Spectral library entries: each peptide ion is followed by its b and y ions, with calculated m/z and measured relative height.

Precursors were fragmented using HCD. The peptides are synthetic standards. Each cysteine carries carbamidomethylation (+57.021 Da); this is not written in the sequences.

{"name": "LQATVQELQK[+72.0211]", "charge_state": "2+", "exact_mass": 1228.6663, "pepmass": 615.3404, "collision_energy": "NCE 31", "ions": {"242.150": [994, "b_2"], "313.187": [180, "b_3"], "414.235": [13, "b_4"], "459.251": [58, "y_7 2+"], "513.303": [15, "b_5"], "558.798": [29, "y_9 2+"], "589.319": [129, "y_4"], "641.362": [1, "b_6"], "717.378": [188, "y_5"], "770.404": [10, "b_7"], "816.446": [167, "y_6"], "883.488": [6, "b_8"], "917.494": [344, "y_7"], "988.531": [999, "y_8"], "1116.589": [28, "y_9"]}}

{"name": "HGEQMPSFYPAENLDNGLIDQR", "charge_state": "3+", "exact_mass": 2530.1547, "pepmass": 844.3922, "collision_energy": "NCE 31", "ions": {"175.119": [999, "y_1"], "266.148": [78, "y_4 2+"], "303.178": [548, "y_2"], "340.645": [3, "b_6 2+"], "351.201": [55, "y_6 2+"], "418.204": [178, "y_3"], "452.189": [38, "b_4"], "457.695": [16, "b_8 2+"], "531.289": [158, "y_4"], "539.227": [82, "b_9 2+"], "583.229": [278, "b_5"], "587.753": [52, "b_10 2+"], "644.373": [5, "y_5"], "687.793": [15, "b_12 2+"], "701.394": [152, "y_6"], "767.314": [62, "b_7"], "801.356": [127, "b_14 2+"], "815.437": [185, "y_7"], "914.383": [289, "b_8"], "930.464": [241, "y_8"], "974.974": [13, "y_17 2+"], "1040.494": [31, "y_18 2+"], "1043.548": [26, "y_9"], "1077.446": [314, "b_9"], "1115.000": [57, "b_20 2+"], "1157.591": [135, "y_10"], "1286.634": [18, "y_11"], "1357.671": [38, "y_12"], "1374.578": [14, "b_12"], "1601.705": [21, "b_14"]}}

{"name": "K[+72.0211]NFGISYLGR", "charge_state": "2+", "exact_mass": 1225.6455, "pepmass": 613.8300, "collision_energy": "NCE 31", "ions": {"175.119": [999, "y_1"], "232.140": [191, "y_2"], "315.166": [446, "b_2"], "345.224": [79, "y_3"], "462.235": [124, "b_3"], "508.288": [12, "y_4"], "519.256": [58, "b_4"], "526.774": [34, "b_9 2+"], "595.320": [351, "y_5"], "632.340": [3, "b_5"], "708.404": [100, "y_6"], "765.425": [360, "y_7"], "882.436": [6, "b_7"], "912.494": [436, "y_8"], "995.520": [5, "b_8"], "1026.537": [204, "y_9"], "1052.541": [3, "b_9"]}}

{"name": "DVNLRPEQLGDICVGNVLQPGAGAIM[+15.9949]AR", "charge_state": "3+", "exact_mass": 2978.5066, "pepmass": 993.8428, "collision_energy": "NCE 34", "ions": {"175.119": [520, "y_1"], "215.103": [70, "b_2"], "329.146": [125, "b_3"], "393.191": [49, "y_3"], "430.226": [193, "y_9 2+"], "442.230": [66, "b_4"], "506.276": [57, "y_4"], "598.331": [319, "b_5"], "619.312": [112, "b_11 2+"], "634.334": [139, "y_6"], "762.393": [80, "y_8"], "824.426": [131, "b_7"], "859.445": [999, "y_9"], "952.485": [157, "b_8"], "987.504": [278, "y_10"], "1065.569": [170, "b_9"], "1100.588": [359, "y_11"], "1122.590": [97, "b_10"], "1237.617": [662, "b_11"], "1313.699": [166, "y_13"], "1350.701": [299, "b_12"], "1666.822": [68, "b_15"]}}

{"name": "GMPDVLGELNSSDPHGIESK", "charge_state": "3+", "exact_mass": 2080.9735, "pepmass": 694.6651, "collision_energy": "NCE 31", "ions": {"147.113": [618, "y_1"], "189.069": [100, "b_2"], "234.145": [250, "y_2"], "267.150": [44, "y_5 2+"], "335.680": [76, "y_6 2+"], "363.187": [162, "y_3"], "384.206": [320, "y_7 2+"], "401.149": [47, "b_4"], "476.271": [50, "y_4"], "485.235": [104, "y_9 2+"], "500.217": [66, "b_5"], "533.293": [156, "y_5"], "642.315": [48, "y_12 2+"], "670.352": [35, "y_6"], "706.836": [71, "y_13 2+"], "735.347": [200, "y_14 2+"], "767.405": [486, "y_7"], "775.351": [50, "b_15 2+"], "791.889": [146, "y_15 2+"], "799.365": [25, "b_8"], "841.423": [194, "y_16 2+"], "898.937": [84, "y_17 2+"], "947.463": [107, "y_18 2+"], "969.464": [70, "y_9"], "1026.492": [11, "b_10"], "1056.496": [109, "y_10"], "1113.525": [999, "b_11"], "1170.539": [107, "y_11"], "1283.623": [35, "y_12"], "1412.636": [23, "b_14"], "1412.665": [23, "y_13"], "1469.687": [45, "y_14"], "1582.771": [12, "y_15"]}}

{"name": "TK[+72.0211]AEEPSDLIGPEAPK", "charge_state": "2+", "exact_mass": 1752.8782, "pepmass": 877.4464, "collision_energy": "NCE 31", "ions": {"147.113": [128, "y_1"], "244.166": [999, "y_2"], "302.171": [529, "b_2"], "315.203": [33, "y_3"], "373.208": [288, "b_3"], "502.251": [54, "b_4"], "522.248": [4, "b_9 2+"], "541.298": [45, "y_5"], "562.303": [22, "y_11 2+"], "598.320": [301, "y_6"], "631.293": [47, "b_5"], "711.404": [39, "y_7"], "930.405": [16, "b_8"], "939.515": [38, "y_9"], "1026.547": [36, "y_10"], "1043.489": [13, "b_9"], "1123.599": [524, "y_11"], "1252.642": [96, "y_12"], "1452.722": [188, "y_14"], "1607.780": [32, "b_15"]}}

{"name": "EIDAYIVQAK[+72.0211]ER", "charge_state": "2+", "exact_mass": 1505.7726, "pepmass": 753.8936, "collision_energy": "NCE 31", "ions": {"175.119": [999, "y_1"], "304.162": [310, "y_2"], "358.161": [388, "b_3"], "429.198": [123, "b_4"], "504.278": [54, "y_3"], "575.315": [526, "y_4"], "575.317": [526, "y_9 2+"], "592.261": [199, "b_5"], "602.316": [36, "b_10 2+"], "703.373": [337, "y_5"], "705.345": [61, "b_6"], "802.442": [736, "y_6"], "804.414": [126, "b_7"], "915.526": [838, "y_7"], "1003.509": [154, "b_9"], "1078.589": [191, "y_8"], "1149.626": [250, "y_9"], "1203.626": [93, "b_10"], "1264.653": [517, "y_10"], "1377.737": [39, "y_11"]}}

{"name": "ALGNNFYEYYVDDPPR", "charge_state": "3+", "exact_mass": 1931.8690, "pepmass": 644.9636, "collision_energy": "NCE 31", "ions": {"175.119": [211, "y_1"], "185.128": [116, "b_2"], "242.150": [20, "b_3"], "242.629": [7, "y_4 2+"], "272.172": [62, "y_2"], "300.143": [50, "y_5 2+"], "356.193": [13, "b_4"], "369.224": [999, "y_3"], "431.209": [5, "y_7 2+"], "470.236": [14, "b_5"], "484.251": [75, "y_4"], "599.278": [231, "y_5"], "617.304": [77, "b_6"], "698.347": [139, "y_6"], "780.367": [14, "b_7"], "789.349": [9, "y_12 2+"], "861.410": [121, "y_7"], "909.410": [57, "b_8"], "1024.473": [67, "y_8"], "1072.473": [24, "b_9"], "1153.516": [16, "y_9"]}}